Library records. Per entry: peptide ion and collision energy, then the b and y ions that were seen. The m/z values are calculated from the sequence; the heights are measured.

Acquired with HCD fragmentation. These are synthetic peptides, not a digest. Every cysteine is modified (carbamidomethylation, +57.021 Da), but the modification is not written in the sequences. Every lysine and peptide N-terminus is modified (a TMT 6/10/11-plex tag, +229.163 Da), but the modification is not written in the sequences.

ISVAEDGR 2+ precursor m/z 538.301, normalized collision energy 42
peak 175.1190 / 15 y1
peak 232.1404 / 100 y2
peak 343.2543 / 17 b1
peak 347.1674 / 12 y3
peak 430.2863 / 19 b2
peak 529.3547 / 14 b3
peak 547.2471 / 4 y5
peak 600.3918 / 14 b4
peak 646.3155 / 2 y6
peak 729.4344 / 7 b5
peak 733.3475 / 13 y7
peak 844.4614 / 15 b6

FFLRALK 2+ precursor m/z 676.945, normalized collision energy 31
peak 358.7527 / 9 y4^2+
peak 376.2757 / 100 y1
peak 377.2386 / 63 b1
peak 415.2947 / 11 y5^2+
peak 488.8289 / 13 y6^2+
peak 489.3103 / 26 b6^2+
peak 489.3598 / 15 y2
peak 524.3070 / 27 b2
peak 560.3969 / 77 y3
peak 637.3911 / 23 b3
peak 716.4980 / 19 y4
peak 793.4922 / 57 b4
peak 829.5821 / 21 y5
peak 864.5293 / 17 b5
peak 976.6505 / 51 y6
peak 977.6134 / 70 b6

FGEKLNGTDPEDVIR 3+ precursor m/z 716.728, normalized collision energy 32
peak 175.1190 / 12 y1
peak 387.2714 / 12 y3
peak 710.8954 / 100 b9^2+
peak 728.3937 / 50 y6
peak 881.4566 / 19 b12^2+

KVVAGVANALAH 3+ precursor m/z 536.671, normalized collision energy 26
peak 156.0768 / 89 y1
peak 227.1139 / 32 y2
peak 294.2177 / 2 b1^2+
peak 340.1979 / 3 y3
peak 343.7519 / 2 b2^2+
peak 393.2861 / 10 b3^2+
peak 428.8047 / 4 b4^2+
peak 457.3154 / 3 b5^2+
peak 506.8496 / 7 b6^2+
peak 542.3682 / 11 b7^2+
peak 599.3896 / 33 b8^2+
peak 634.9082 / 100 b9^2+
peak 691.4502 / 71 b10^2+
peak 726.9688 / 85 b11^2+
peak 823.4421 / 4 y9

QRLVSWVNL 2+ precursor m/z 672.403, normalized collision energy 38
peak 132.1019 / 8 y1
peak 246.1448 / 29 y2
peak 345.2133 / 3 y3
peak 358.2288 / 6 b1
peak 363.7448 / 10 b4^2+
peak 407.2608 / 42 b5^2+
peak 500.3005 / 100 b6^2+
peak 514.3299 / 7 b2
peak 549.8347 / 69 b7^2+
peak 606.8561 / 79 b8^2+
peak 627.4139 / 4 b3
peak 726.4824 / 7 b4
peak 813.5144 / 18 b5
peak 986.5782 / 2 y8
peak 999.5937 / 31 b6
peak 1098.6621 / 11 b7
peak 1212.7051 / 4 b8

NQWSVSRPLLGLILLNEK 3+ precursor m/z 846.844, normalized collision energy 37
peak 344.2131 / 7 b1
peak 376.2757 / 17 y1
peak 472.2717 / 5 b2
peak 505.3183 / 5 y2
peak 544.2960 / 8 b7^2+
peak 619.3613 / 12 y3
peak 658.3510 / 3 b3
peak 732.4453 / 8 y4
peak 734.4171 / 6 b11^2+
peak 745.3831 / 5 b4
peak 790.9592 / 7 b12^2+
peak 844.4515 / 3 b5
peak 845.5294 / 8 y5
peak 847.5012 / 100 b13^2+
peak 904.0432 / 8 b14^2+
peak 931.4835 / 2 b6
peak 941.0904 / 4 y15^2+
peak 958.6135 / 3 y6
peak 960.5853 / 4 b15^2+
peak 1034.1300 / 5 y16^2+
peak 1098.1593 / 3 y17^2+
peak 1128.7190 / 4 y8

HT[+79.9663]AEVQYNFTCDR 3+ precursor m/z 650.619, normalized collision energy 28
peak 175.1190 / 23 y1
peak 274.6252 / 5 b2^2+
peak 290.1459 / 5 y2
peak 310.1438 / 13 b3^2+
peak 349.6500 / 5 y5^2+
peak 367.2291 / 14 b1
peak 374.6651 / 100 b4^2+
peak 424.1992 / 48 b5^2+
peak 450.1765 / 26 y3
peak 488.2285 / 90 b6^2+
peak 548.2431 / 8 b2
peak 551.2242 / 60 y4
peak 552.2324 / 15 y8^2+
peak 569.7602 / 17 b7^2+
peak 619.2803 / 3 b3
peak 626.7817 / 14 b8^2+
peak 698.2927 / 61 y5
peak 700.3159 / 9 b9^2+
peak 748.3228 / 50 b4
peak 812.3356 / 80 y6
peak 847.3912 / 47 b5
peak 975.3989 / 95 y7
peak 1103.4575 / 23 y8
peak 1138.5132 / 4 b7
peak 1202.5259 / 8 y9

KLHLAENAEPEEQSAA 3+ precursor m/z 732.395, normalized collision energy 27
peak 161.0921 / 2 y2
peak 248.1241 / 2 y3
peak 376.1827 / 2 y4
peak 475.8312 / 1 b4^2+
peak 511.3498 / 1 b5^2+
peak 575.8711 / 2 b6^2+
peak 632.8925 / 4 b7^2+
peak 668.4111 / 9 b8^2+
peak 731.3206 / 3 y7
peak 732.9324 / 100 b9^2+
peak 781.4587 / 1 b10^2+
peak 845.9800 / 14 b11^2+
peak 910.5013 / 14 b12^2+
peak 974.5306 / 5 b13^2+

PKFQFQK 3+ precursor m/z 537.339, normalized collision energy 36
peak 326.2050 / 1 y3^2+
peak 327.2230 / 1 b1
peak 342.7441 / 41 b2^2+
peak 376.2757 / 60 y1
peak 416.2783 / 42 b3^2+
peak 480.3076 / 100 b4^2+
peak 504.3343 / 53 y2
peak 553.8418 / 37 b5^2+
peak 617.8711 / 33 b6^2+
peak 642.3975 / 17 y6^2+
peak 651.4027 / 81 y3
peak 684.4809 / 7 b2
peak 779.4613 / 30 y4
peak 831.5493 / 7 b3
peak 926.5297 / 34 y5
peak 959.6078 / 13 b4
peak 1106.6763 / 7 b5
peak 1234.7349 / 5 b6

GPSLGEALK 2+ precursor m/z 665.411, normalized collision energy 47
peak 287.1917 / 99 b1
peak 376.2757 / 100 y1
peak 384.2444 / 12 b2
peak 471.2765 / 74 b3
peak 489.3598 / 37 y2
peak 560.3969 / 46 y3
peak 584.3605 / 29 b4
peak 641.3820 / 39 b5
peak 689.4395 / 6 y4
peak 746.4610 / 27 y5
peak 770.4246 / 67 b6
peak 841.4617 / 22 b7
peak 859.5450 / 6 y6
peak 954.5458 / 6 b8
peak 1043.6299 / 5 y8

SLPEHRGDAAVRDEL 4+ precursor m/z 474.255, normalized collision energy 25
peak 132.1019 / 14 y1
peak 317.2022 / 26 b1
peak 351.6927 / 1 y6^2+
peak 374.5349 / 59 b8^3+
peak 397.2239 / 2 b5^2+
peak 398.2139 / 20 b9^3+
peak 413.5461 / 12 y11^3+
peak 421.8929 / 10 b10^3+
peak 430.2863 / 85 b2
peak 488.9112 / 35 y13^3+
peak 506.9495 / 5 b12^3+
peak 532.2725 / 21 y4
peak 545.2918 / 18 b13^3+
peak 551.2860 / 9 y10^2+
peak 561.2987 / 24 b8^2+
peak 588.3060 / 100 b14^3+
peak 596.8173 / 38 b9^2+
peak 619.8154 / 54 y11^2+
peak 631.3409 / 27 y5
peak 632.3358 / 37 b10^2+
peak 656.3817 / 11 b4
peak 681.8700 / 1 b11^2+
peak 684.3367 / 26 y12^2+
peak 702.3781 / 9 y6
peak 732.8631 / 16 y13^2+
peak 773.4152 / 9 y7

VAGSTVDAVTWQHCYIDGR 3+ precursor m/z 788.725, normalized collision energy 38
peak 175.1190 / 12 y1
peak 232.1404 / 100 y2
peak 329.2386 / 20 b1
peak 347.1674 / 17 y3
peak 400.2757 / 12 b2
peak 457.2972 / 8 b3
peak 460.2514 / 5 y4
peak 460.7058 / 6 y7^2+
peak 544.3292 / 20 b4
peak 617.7747 / 2 y9^2+
peak 623.3148 / 12 y5
peak 645.3769 / 42 b5
peak 744.4453 / 11 b6
peak 783.3454 / 21 y6
peak 859.4723 / 54 b7
peak 920.4043 / 21 y7
peak 930.5094 / 29 b8
peak 1029.5778 / 8 b9
peak 1048.4629 / 7 y8
peak 1130.6255 / 5 b10
peak 1234.5422 / 6 y9
peak 1335.5898 / 5 y10

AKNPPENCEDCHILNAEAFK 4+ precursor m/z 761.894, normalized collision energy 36
peak 301.2073 / 4 b1
peak 329.7362 / 5 b2^2+
peak 376.2757 / 31 y1
peak 386.7577 / 39 b3^2+
peak 435.2841 / 9 b4^2+
peak 523.3442 / 33 y2
peak 548.3318 / 20 b6^2+
peak 594.3813 / 44 y3
peak 605.3532 / 18 b7^2+
peak 636.3691 / 2 y9^2+
peak 637.6345 / 52 b12^3+
peak 658.4652 / 5 b2
peak 675.3292 / 19 b13^3+
peak 685.3685 / 13 b8^2+
peak 713.0239 / 9 b14^3+
peak 716.3845 / 3 y10^2+
peak 723.4238 / 37 y4
peak 749.8898 / 18 b9^2+
peak 751.0382 / 15 b15^3+
peak 772.5081 / 21 b3
peak 774.7172 / 8 b16^3+
peak 794.4610 / 33 y5
peak 807.4033 / 92 b10^2+
peak 817.7314 / 4 b17^3+
peak 841.4105 / 4 b18^3+
peak 887.4186 / 100 b11^2+
peak 908.5039 / 57 y6
peak 955.9481 / 18 b12^2+
peak 1012.4901 / 2 b13^2+
peak 1021.5880 / 62 y7
peak 1069.0322 / 1 b14^2+
peak 1088.5037 / 1 y16^2+
peak 1095.6562 / 2 b6
peak 1126.0536 / 1 b15^2+
peak 1134.6720 / 11 y8
peak 1137.0300 / 2 y17^2+
peak 1209.6992 / 2 b7
peak 1613.7994 / 1 b10

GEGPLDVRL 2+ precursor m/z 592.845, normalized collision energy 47
peak 132.1019 / 2 y1
peak 287.1917 / 21 b1
peak 288.2030 / 10 y2
peak 387.2714 / 100 y3
peak 416.2343 / 31 b2
peak 473.2557 / 63 b3
peak 502.2984 / 2 y4
peak 570.3085 / 7 b4
peak 683.3926 / 8 b5
peak 769.4567 / 4 y7
peak 798.4195 / 33 b6